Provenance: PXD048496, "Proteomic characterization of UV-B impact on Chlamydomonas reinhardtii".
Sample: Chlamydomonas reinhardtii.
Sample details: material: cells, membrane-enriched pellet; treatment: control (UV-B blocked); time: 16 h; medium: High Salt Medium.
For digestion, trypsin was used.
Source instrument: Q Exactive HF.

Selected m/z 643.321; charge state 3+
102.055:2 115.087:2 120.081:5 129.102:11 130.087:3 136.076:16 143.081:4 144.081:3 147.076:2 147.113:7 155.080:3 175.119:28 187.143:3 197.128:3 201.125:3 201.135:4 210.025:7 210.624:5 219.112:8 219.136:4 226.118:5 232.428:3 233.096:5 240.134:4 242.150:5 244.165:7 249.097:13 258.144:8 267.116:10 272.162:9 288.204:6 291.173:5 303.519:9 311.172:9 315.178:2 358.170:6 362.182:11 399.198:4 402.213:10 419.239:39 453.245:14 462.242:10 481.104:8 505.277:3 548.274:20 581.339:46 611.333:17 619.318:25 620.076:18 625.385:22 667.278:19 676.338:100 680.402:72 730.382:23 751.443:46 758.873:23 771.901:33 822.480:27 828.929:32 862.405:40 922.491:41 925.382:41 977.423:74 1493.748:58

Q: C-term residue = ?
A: Arginine (R).

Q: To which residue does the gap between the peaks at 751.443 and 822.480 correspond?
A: Difference 71.037, in line with alanine (A) (residue mass 71.037).

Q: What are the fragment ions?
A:
m/z 102.055: immonium E
m/z 115.087: internal AA-CO
m/z 120.081: immonium F
m/z 143.081: internal AA
m/z 175.119: y1
m/z 240.134: internal PAA
m/z 242.150: internal AAV
m/z 291.173: b7 2+
m/z 311.172: internal PAAA
m/z 402.213: y3-NH3
m/z 419.239: y3
m/z 453.245: internal PAAAAA
m/z 548.274: y4
m/z 581.339: b7
m/z 619.318: y5
m/z 676.338: y6
m/z 680.402: b8
m/z 751.443: b9
m/z 822.480: b10
m/z 862.405: y8
m/z 977.423: y9

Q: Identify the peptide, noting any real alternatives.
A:
  KPAAAAAVAAEDDAGAEPFR (very strong, 99%)

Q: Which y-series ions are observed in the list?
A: y1, y3, y4, y5, y6, y8 and y9.